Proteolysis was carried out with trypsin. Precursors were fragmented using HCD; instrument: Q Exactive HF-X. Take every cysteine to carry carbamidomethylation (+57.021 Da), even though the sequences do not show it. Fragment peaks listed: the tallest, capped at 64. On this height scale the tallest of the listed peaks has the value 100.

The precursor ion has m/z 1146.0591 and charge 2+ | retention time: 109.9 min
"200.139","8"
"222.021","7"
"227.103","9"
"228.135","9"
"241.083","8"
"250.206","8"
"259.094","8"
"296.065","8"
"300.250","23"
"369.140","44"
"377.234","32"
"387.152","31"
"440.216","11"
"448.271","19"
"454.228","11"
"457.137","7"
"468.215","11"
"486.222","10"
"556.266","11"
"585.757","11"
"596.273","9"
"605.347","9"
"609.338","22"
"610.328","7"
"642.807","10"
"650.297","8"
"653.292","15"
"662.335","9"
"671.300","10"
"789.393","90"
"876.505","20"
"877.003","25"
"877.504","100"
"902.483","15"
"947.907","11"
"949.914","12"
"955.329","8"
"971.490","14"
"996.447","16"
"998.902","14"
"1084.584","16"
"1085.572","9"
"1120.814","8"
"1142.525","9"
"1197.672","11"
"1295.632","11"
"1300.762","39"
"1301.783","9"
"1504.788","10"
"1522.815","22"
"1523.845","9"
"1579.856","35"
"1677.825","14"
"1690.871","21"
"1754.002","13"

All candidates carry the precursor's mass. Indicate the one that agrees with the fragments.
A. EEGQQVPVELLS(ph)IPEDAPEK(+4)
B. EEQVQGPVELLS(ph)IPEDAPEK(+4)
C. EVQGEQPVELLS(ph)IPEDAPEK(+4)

It is B, EEQVQGPVELLS(ph)IPEDAPEK(+4). Matches among the b and y ions: 8 for A, 11 for B and 7 for C.

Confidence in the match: confident
Matched peaks: QV-CO internal 200.14, PE internal 227.10, QV internal 228.14, b2-H2O 241.08, b2 259.09, b3-H2O 369.14, y3 377.23, b3 387.15, y4 448.27, b4-H2O 468.22, b4 486.22, b5-H2O 596.27, b6-H2O 653.29, b6 671.30, y7 789.39, y8 902.48, y9-H3PO4 971.49, b9 996.45, y10-H3PO4 1084.58, y11-H3PO4 1197.67, y11 1295.63, y14-H3PO4 1522.82, y15-H3PO4 1579.86, y15 1677.83